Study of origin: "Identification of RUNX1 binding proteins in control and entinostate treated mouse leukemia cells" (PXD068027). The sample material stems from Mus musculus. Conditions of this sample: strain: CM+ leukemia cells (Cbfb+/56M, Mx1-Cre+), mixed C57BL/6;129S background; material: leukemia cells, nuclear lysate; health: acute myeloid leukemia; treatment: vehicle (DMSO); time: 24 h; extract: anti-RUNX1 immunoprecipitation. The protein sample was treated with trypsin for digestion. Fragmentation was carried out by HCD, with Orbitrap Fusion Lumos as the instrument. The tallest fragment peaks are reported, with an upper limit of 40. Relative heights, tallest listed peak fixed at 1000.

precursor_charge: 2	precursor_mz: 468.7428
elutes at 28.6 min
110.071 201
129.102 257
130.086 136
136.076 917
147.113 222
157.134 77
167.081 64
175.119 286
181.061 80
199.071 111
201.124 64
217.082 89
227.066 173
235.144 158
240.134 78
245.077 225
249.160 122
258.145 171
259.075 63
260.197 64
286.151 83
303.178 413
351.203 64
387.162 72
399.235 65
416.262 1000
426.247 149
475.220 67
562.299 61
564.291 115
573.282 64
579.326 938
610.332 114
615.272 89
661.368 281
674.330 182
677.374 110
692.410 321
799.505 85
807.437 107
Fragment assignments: 175.119 = y1+ +R | 303.178 = y2+ +Q | 416.262 = y3+ +L | 579.326 = y4+ +Y | 692.410 = y5+ +L | 807.437 = y6+ +D | 245.077 = b2+ +ED | 286.151 = y2-NH3+ | 399.235 = y3-NH3+ | 562.299 = y4-NH3+ | 227.066 = b2-H2O+ | 217.082 = a2+ | 136.076 = Imm-Y
Candidate sequences:
1. EDLYLQR [99%]
Modifications: none; Chemical formula: C41H65N11O14; Error: -0.2 ppm; Cleavages seen: 6 of 6; From protein: Structural maintenance of chromosomes protein 4 (Smc4, Q8CG47); Taxon: Mus musculus; Precursor neutral mass: 935.471 Da; Stretches of unproven order: none